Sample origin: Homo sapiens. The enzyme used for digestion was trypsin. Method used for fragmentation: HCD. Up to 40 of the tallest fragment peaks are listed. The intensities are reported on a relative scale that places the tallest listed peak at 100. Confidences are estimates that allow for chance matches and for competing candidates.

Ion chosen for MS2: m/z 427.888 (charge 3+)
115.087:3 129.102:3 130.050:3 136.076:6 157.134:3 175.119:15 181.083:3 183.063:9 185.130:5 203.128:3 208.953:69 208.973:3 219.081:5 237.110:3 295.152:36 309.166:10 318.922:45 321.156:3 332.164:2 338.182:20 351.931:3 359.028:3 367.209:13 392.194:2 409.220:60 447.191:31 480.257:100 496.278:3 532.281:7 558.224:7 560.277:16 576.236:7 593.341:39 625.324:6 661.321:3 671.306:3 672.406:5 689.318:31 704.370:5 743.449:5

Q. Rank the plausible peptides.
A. M(+15.99)ALDIEIAAYR
Reliability: very high, 99%
Alternative assignments: none

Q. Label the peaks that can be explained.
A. y1 175.119, y2 338.182, y3 409.220, y4 480.257, y5 593.341, b2 219.081, b3 332.164, b4 447.191, b5 560.277, b6 689.318, y2-NH3 321.156, y3-NH3 392.194, y6-H2O 704.370, b5-CH4SO 496.278, b6-CH4SO 625.324, b6-H2O 671.306, a5 532.281, a6 661.321, internal AL-CO 157.134, internal AL 185.130, immonium Y 136.076